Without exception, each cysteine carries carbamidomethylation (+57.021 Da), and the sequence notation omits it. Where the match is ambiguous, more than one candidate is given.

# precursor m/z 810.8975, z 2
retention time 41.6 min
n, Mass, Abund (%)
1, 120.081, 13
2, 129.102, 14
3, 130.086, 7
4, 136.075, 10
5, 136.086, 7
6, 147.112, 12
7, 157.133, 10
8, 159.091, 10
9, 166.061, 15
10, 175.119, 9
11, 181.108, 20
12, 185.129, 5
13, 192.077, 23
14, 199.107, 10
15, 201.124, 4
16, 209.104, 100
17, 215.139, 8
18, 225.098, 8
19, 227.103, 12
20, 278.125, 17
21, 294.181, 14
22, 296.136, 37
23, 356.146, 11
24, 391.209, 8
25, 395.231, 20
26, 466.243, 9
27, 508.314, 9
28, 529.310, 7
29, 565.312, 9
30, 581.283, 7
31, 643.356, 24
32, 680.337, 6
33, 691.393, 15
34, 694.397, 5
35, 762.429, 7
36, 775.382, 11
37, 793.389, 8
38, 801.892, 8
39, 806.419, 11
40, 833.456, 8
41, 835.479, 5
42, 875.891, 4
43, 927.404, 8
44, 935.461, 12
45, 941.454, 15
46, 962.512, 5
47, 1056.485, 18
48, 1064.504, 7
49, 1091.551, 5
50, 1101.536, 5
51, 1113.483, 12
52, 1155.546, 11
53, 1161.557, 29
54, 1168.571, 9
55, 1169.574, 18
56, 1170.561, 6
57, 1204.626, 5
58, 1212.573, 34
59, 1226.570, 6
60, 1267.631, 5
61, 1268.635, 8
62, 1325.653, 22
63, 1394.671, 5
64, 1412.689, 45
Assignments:
120.081 → immonium F
129.102 → y(1)-H2O
130.086 → y(1)-NH3
147.112 → y(1)
159.091 → immonium W
181.108 → a(2)
201.124 → int(SL)
209.104 → b(2)
215.139 → int(IT)
225.098 → int(HS)
278.125 → b(3)-H2O
294.181 → y(2)
296.136 → b(3)
391.209 → b(4)-H2O
395.231 → y(3)
466.243 → b(5)
508.314 → y(4)
565.312 → b(6)
680.337 → b(7)
694.397 → y(5)
775.382 → y(13)^2
801.892 → precursor-H2O^2
927.404 → b(9)
941.454 → y(7)
1056.485 → y(8)
1113.483 → b(10)
1155.546 → y(9)
1212.573 → y(10)
1226.570 → b(11)
1325.653 → y(11)
1394.671 → y(12)-H2O
1412.689 → y(12)
Assignment: AHSLGVDSCWITFK
ID confidence: secure, 99%
Theoretical neutral mass: 1619.7766 Da
Mass error: +2.4 ppm
Cleavages seen: 12 of 13
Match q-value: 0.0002
Protein match: Nitroreductase family protein (ANACAC_00988, B0MBG7)
Species: Anaerostipes caccae
Observed mass: 1619.780 Da
Residues the ladder does not order: S8-C9
Further peaks fit a co-eluting peptide: AIEM[+15.9949]QLHSLEVPEEYGGPGLSR (3+, m/z 810.07): y(1) 175.119, b(2) 185.129, y(5) 529.310, y(7) 643.356, y(8) 806.419, y(9) 935.461, y(10) 1064.504, y(11) 1161.557, b(10) 1168.571, b(11) 1267.631

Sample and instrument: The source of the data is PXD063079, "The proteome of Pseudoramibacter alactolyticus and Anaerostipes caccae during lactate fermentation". The study's record names Anaerostipes caccae and Pseudoramibacter alactolyticus. Sample conditions: material: cells; time: mid-exponential phase. Proteins were cut into peptides with trypsin. Acquisition: HCD on Q Exactive.